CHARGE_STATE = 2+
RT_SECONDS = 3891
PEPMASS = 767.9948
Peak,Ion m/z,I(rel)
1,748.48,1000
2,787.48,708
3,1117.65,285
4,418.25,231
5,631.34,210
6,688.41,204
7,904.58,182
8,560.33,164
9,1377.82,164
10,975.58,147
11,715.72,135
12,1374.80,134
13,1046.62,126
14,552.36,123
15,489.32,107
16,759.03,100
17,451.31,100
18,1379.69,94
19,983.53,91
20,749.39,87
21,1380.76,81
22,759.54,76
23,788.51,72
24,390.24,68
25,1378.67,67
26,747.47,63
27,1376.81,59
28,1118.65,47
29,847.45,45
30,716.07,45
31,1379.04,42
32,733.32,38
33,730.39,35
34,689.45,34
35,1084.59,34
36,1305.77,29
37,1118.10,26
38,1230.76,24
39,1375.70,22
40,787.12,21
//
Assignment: [TMTpro]-IAAAGVPVTK[TMTpro]
Confidence: 99%
Theoretical neutral mass: 1533.9740 Da | Intensity explained: 78% | Bonds covered: 8 of 9 | Measured neutral mass: 1533.975 Da | Order not shown by the fragments: P7-V8
Fragment matches: [(451.31, "y1+"), (552.36, "y2+"), (748.48, "y4+"), (847.45, "y5+"), (904.58, "y6+"), (975.58, "y7+"), (1046.62, "y8+"), (1117.65, "y9+"), (418.25, "b1+"), (489.32, "b2+"), (560.33, "b3+"), (631.34, "b4+"), (688.41, "b5+"), (787.48, "b6+"), (983.53, "b8+"), (1084.59, "b9+"), (730.39, "y4-H2O+"), (390.24, "a1+"), (759.03, "prec-H2O++"), (689.45, "b5+ iso1"), (749.39, "y4+ iso1"), (788.51, "b6+ iso1")]

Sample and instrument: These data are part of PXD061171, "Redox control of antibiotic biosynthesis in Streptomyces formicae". The biological source of the sample is Streptomyces formicae. Sample details: material: whole-cell biomass; medium: SFM agar; time: 5 days growth. Proteins were subjected to digestion with trypsin. Acquired on Orbitrap Eclipse with CID. Fragment m/z values are accurate only to about 0.5.